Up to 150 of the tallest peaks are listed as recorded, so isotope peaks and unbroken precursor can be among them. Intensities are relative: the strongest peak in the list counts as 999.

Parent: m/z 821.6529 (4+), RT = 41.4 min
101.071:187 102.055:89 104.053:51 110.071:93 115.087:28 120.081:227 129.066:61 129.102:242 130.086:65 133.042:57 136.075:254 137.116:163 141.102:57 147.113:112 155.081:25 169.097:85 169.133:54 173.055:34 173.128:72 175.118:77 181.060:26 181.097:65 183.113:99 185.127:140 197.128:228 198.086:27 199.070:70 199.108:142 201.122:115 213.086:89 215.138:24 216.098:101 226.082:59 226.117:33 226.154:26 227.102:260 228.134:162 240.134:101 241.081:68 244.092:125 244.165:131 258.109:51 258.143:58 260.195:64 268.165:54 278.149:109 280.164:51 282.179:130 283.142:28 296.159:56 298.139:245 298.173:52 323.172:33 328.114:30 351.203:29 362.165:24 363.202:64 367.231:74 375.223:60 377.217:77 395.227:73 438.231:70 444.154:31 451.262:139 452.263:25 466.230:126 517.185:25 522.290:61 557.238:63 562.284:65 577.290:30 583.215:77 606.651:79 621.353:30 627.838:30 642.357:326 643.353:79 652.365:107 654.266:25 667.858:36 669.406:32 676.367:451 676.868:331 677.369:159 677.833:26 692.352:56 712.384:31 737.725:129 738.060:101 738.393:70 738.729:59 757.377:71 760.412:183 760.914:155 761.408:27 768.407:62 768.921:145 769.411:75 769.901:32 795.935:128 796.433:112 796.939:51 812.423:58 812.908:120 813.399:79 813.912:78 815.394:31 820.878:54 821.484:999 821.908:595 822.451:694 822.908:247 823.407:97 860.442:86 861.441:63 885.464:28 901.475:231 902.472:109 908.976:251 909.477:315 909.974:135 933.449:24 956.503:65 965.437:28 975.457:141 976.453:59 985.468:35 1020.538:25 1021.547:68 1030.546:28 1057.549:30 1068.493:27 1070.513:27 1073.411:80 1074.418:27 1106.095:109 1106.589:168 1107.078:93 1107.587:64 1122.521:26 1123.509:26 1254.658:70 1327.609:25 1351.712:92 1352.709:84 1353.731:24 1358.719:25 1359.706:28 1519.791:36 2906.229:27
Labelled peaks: imm(Q) = 101.071; imm(E) = 102.055; y1-H2O = 129.102; y1-NH3 = 130.086; imm(C(cam)) = 133.042; y1 = 147.113; b2 = 173.055; internal APA = 240.134; y2-NH3 = 258.143; internal PPT-H2O = 278.149; internal PTV-H2O = 280.164; internal PPT = 296.159; internal PEA = 298.139; internal PTV = 298.173; internal PPQ = 323.172; internal PAPP = 363.202; internal PPTV = 395.227; internal PDAC[Carbamidomethyl] = 444.154; internal PPQK = 451.262; internal PPQK+i = 452.263; internal PEAPA = 466.230; b5 = 517.185; internal PDAC[Carbamidomethyl]L = 557.238; y5 = 577.290; y11²⁺ = 627.838; y12-NH3²⁺ = 667.858; y12²⁺ = 676.367; y12²⁺+i = 676.868; y12²⁺+2i = 677.369; y21³⁺ = 737.725; y21³⁺+i = 738.060; y21³⁺+2i = 738.393; y21³⁺+3i = 738.729; y14²⁺ = 760.412; y14²⁺+i = 760.914; y15²⁺ = 795.935; y15²⁺+i = 796.433; y15²⁺+2i = 796.939; y16²⁺ = 860.442; y8 = 901.475; y8+i = 902.472; y17²⁺ = 908.976; y17²⁺+i = 909.477; y17²⁺+2i = 909.974; y20²⁺ = 1057.549; b10 = 1073.411; b10+i = 1074.418; y21²⁺ = 1106.095; y21²⁺+i = 1106.589; y11 = 1254.658; y12 = 1351.712; y12+i = 1352.709; y14 = 1519.791
Assignment: GDQESPDAC[Carbamidomethyl]LPPTVPEAPAPPQKPLNSQSQK
How sure: probable, 90%
PTMs: carbamidomethylation on C9
Chemical formula: C140H223N39O50S
Mass error: -0.1 ppm
Backbone bonds with an ion: 13 of 30
Species: Homo sapiens
Order not fixed by the main ion series: G1-D2, Q3-S5, P6-L10, P12-V14, P18-A19, P21-K23, P24-N26, S27-Q30

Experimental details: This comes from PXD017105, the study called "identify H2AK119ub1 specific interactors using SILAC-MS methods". Organism of origin: Homo sapiens. Conditions of this sample: strain: HEK293T; material: nuclear extract pull-down; extract: mononucleosome pull-down, in-gel digest; bait: H2AK119ub1 mononucleosome and unmodified H2A mononucleosome mixed. Peptides were produced with trypsin as the protease. Run on Q Exactive, fragmented with HCD.